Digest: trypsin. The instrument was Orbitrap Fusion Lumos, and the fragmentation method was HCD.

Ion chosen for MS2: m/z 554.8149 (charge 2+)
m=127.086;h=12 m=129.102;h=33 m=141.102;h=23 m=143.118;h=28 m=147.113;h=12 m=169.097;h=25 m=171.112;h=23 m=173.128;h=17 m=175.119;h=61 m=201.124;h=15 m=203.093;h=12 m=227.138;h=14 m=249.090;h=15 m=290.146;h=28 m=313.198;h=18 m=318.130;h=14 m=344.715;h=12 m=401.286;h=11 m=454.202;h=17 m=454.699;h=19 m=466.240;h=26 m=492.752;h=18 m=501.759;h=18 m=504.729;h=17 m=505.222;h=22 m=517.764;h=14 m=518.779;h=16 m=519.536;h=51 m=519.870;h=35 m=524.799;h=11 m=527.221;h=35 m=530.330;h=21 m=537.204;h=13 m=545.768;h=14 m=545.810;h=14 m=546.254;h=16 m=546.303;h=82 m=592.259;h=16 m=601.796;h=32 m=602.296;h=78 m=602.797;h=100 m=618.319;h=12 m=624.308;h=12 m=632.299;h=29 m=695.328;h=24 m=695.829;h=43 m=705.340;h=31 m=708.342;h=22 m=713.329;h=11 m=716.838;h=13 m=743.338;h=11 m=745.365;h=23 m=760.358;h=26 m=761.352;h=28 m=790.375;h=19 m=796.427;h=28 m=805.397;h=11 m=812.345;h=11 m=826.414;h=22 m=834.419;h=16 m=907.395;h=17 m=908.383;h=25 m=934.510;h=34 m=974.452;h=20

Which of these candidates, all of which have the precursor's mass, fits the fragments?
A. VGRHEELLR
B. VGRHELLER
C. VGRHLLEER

A
Count of matched b and y ions: 7 for A, 5 for B and 4 for C.

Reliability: 0.90
Identified fragments: 129.10 a(2) | 175.12 y(1) | 313.20 b(3) | 401.29 y(3) | 530.33 y(4) | 545.81 precursor-H2O++ | 546.30 precursor-NH3++ | 708.34 b(6) | 796.43 y(6) | 934.51 b(8)